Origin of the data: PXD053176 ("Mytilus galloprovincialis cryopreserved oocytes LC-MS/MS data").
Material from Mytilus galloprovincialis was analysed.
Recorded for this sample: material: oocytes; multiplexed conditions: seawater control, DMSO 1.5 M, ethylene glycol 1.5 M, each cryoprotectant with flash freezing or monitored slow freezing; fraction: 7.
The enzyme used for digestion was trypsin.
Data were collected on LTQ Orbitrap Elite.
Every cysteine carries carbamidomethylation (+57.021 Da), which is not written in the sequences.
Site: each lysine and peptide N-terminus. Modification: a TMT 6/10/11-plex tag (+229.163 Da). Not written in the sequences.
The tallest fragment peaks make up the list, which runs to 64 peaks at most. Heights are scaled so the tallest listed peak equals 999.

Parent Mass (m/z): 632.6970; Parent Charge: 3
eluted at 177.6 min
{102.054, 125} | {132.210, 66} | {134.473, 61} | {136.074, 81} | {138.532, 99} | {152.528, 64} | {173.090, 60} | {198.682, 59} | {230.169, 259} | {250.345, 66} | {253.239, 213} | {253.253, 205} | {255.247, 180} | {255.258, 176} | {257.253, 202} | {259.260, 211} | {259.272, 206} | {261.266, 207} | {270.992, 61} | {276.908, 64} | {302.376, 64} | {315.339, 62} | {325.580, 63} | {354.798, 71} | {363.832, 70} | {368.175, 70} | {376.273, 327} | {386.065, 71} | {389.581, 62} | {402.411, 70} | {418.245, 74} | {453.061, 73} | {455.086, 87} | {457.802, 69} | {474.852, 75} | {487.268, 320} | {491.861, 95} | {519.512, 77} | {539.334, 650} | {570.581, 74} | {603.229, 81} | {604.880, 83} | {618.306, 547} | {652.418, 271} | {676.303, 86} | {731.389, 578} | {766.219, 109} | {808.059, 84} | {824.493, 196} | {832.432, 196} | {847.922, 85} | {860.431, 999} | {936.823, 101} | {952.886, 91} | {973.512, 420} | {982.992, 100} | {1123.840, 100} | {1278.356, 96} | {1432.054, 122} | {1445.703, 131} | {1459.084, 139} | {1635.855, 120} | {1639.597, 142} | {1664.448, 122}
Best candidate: QEMLEIVTAIYK (99%)
Elemental formula: C81[13C]8H148N16[15N]2O24S
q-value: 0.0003
From protein: Neurocalcin delta (MGAL_10B003056, A0A8B6CWR8)
Position in protein: 119-130
Taxon: Mytilus galloprovincialis
Observed mass: 1895.069 Da
Interpreted peaks:
{102.054, 125} (immonium E) | {132.210, 66} (unknown) | {134.473, 61} (unknown) | {136.074, 81} (immonium Y) | {138.532, 99} (unknown) | {152.528, 64} (unknown) | {173.090, 60} (internal TA) | {198.682, 59} (unknown) | {230.169, 259} (whole tag) | {250.345, 66} (unknown) | {253.239, 213} (unknown) | {253.253, 205} (unknown) | {255.247, 180} (unknown) | {255.258, 176} (unknown) | {257.253, 202} (unknown) | {259.260, 211} (unknown) | {259.272, 206} (unknown) | {261.266, 207} (unknown) | {270.992, 61} (unknown) | {276.908, 64} (unknown) | {302.376, 64} (unknown) | {315.339, 62} (unknown) | {325.580, 63} (unknown) | {354.798, 71} (unknown) | {363.832, 70} (unknown) | {368.175, 70} (unknown) | {376.273, 327} (y1) | {386.065, 71} (unknown) | {389.581, 62} (unknown) | {402.411, 70} (unknown) | {418.245, 74} (unknown) | {453.061, 73} (unknown) | {455.086, 87} (unknown) | {457.802, 69} (unknown) | {474.852, 75} (unknown) | {487.268, 320} (b2) | {491.861, 95} (unknown) | {519.512, 77} (unknown) | {539.334, 650} (y2) | {570.581, 74} (unknown) | {603.229, 81} (unknown) | {604.880, 83} (unknown) | {618.306, 547} (b3) | {652.418, 271} (y3) | {676.303, 86} (unknown) | {731.389, 578} (b4) | {766.219, 109} (unknown) | {808.059, 84} (unknown) | {824.493, 196} (y5) | {832.432, 196} (a5) | {847.922, 85} (unknown) | {860.431, 999} (b5) | {936.823, 101} (unknown) | {952.886, 91} (unknown) | {973.512, 420} (b6) | {982.992, 100} (unknown) | {1123.840, 100} (unknown) | {1278.356, 96} (unknown) | {1432.054, 122} (unknown) | {1445.703, 131} (unknown) | {1459.084, 139} (unknown) | {1635.855, 120} (unknown) | {1639.597, 142} (unknown) | {1664.448, 122} (unknown)